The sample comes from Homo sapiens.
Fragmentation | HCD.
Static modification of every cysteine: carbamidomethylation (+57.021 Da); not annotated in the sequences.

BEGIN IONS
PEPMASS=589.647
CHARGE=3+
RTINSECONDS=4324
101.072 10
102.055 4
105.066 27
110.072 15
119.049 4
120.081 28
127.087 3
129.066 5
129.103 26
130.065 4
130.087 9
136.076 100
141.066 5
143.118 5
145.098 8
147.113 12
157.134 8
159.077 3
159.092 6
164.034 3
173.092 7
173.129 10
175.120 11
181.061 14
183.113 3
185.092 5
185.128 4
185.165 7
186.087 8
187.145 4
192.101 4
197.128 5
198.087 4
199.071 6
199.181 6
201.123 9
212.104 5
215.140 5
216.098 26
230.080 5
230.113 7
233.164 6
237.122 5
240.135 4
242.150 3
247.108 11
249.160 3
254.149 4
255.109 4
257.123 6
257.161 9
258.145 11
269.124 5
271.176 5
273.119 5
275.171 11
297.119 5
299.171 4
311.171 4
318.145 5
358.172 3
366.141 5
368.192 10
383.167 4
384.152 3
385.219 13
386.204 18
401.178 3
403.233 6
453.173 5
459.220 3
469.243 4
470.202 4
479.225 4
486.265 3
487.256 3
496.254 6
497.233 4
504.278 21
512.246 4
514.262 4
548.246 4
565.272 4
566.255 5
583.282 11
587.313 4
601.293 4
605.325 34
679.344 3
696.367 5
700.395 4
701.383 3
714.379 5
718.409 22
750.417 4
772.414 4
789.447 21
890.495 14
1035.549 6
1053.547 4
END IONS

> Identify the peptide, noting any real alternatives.
SQGGALSLYTALTTQQK
Estimated confidence: very high

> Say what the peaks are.
147.113 y1; 275.171 y2; 403.233 y3; 504.278 y4; 605.325 y5; 718.409 y6; 789.447 y7; 890.495 y8; 216.098 b2; 273.119 b3; 401.178 b5; 514.262 b6; 601.293 b7; 714.379 b8; 129.103 y1-H2O; 130.087 y1-NH3; 257.161 y2-H2O; 258.145 y2-NH3; 385.219 y3-H2O; 386.204 y3-NH3; 486.265 y4-H2O; 487.256 y4-NH3; 587.313 y5-H2O; 700.395 y6-H2O; 701.383 y6-NH3; 772.414 y7-NH3; 1035.549 y9-H2O; 198.087 b2-H2O; 199.071 b2-NH3; 255.109 b3-H2O; 383.167 b5-H2O; 384.152 b5-NH3; 496.254 b6-H2O; 497.233 b6-NH3; 583.282 b7-H2O; 696.367 b8-H2O; 129.066 int(GA); 145.098 int(TA-CO); 157.134 int(AL-CO); 173.092 int(TA); 173.129 int(LS-CO); 183.113 int(LS-H2O); 185.128 int(AL); 186.087 int(QG); 187.145 int(LT-CO); 197.128 int(LT-H2O); 201.123 int(LS); 212.104 int(TQ-H2O); 215.140 int(LT); 230.113 int(TQ); 242.150 int(GAL); 257.123 int(QQ); 299.171 int(GGAL); 358.172 int(TQQ); 459.220 int(TTQQ); 101.072 Imm-Q; 136.076 Imm-Y

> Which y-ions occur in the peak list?
y1, y2, y3, y4, y5, y6, y7 and y8.